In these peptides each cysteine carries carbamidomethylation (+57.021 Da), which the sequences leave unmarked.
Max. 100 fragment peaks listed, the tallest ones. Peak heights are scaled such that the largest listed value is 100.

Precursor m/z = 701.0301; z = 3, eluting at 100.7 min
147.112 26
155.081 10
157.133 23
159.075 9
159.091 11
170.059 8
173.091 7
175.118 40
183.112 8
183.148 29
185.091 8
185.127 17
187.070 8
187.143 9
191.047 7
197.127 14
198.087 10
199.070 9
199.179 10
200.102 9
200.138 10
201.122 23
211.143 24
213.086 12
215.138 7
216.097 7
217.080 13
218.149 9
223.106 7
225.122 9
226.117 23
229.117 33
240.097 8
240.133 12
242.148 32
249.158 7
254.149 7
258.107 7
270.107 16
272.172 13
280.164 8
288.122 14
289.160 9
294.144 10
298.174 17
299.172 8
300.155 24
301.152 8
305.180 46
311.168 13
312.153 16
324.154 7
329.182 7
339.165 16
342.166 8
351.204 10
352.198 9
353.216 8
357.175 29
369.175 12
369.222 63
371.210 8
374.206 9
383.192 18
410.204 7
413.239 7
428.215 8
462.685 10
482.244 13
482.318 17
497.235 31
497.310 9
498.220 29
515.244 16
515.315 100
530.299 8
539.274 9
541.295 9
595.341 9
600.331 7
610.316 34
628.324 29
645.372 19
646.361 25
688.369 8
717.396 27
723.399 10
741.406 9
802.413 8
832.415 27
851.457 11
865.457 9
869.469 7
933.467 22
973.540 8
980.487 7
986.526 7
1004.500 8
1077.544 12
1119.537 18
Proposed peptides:
* QSIADILQLDATDAMPISAK [99%]
PTMs: none
Intensity explained: 46%
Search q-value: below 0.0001
Order not fixed by the main ion series: Q1-S2, A4-D5, P16-I17
Peak assignments: 147.112 = y1; 198.087 = b2-H2O; 199.070 = b2-NH3; 200.138 = y2-H2O; 201.122 = y2-NH3; 216.097 = b2; 218.149 = y2; 249.158 = y5-H2O++; 280.164 = int PIS-H2O; 298.174 = int PIS; 300.155 = int IAD; 305.180 = y3; 311.168 = b3-H2O; 312.153 = b3-NH3; 329.182 = b3; 357.175 = int QLD; 383.192 = b4-NH3; 413.239 = int IADI; 428.215 = int QLDA; 497.235 = b5-H2O; 497.310 = y5-H2O; 498.220 = b5-NH3; 515.244 = b5; 515.315 = y5; 600.331 = a6; 610.316 = b6-H2O; 628.324 = b6; 646.361 = y6; 717.396 = y7; 723.399 = b7-H2O; 741.406 = b7; 832.415 = y8; 869.469 = b8; 933.467 = y9; 1004.500 = y10; 1119.537 = y11

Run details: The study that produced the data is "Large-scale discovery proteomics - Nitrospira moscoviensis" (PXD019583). The sample under study is from Nitrospira moscoviensis. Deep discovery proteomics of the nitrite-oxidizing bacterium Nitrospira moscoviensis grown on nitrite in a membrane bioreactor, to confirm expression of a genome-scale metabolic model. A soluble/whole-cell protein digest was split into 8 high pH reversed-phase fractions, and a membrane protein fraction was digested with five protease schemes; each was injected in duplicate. For digestion, trypsin was used. What were the spectra measured on? Q Exactive.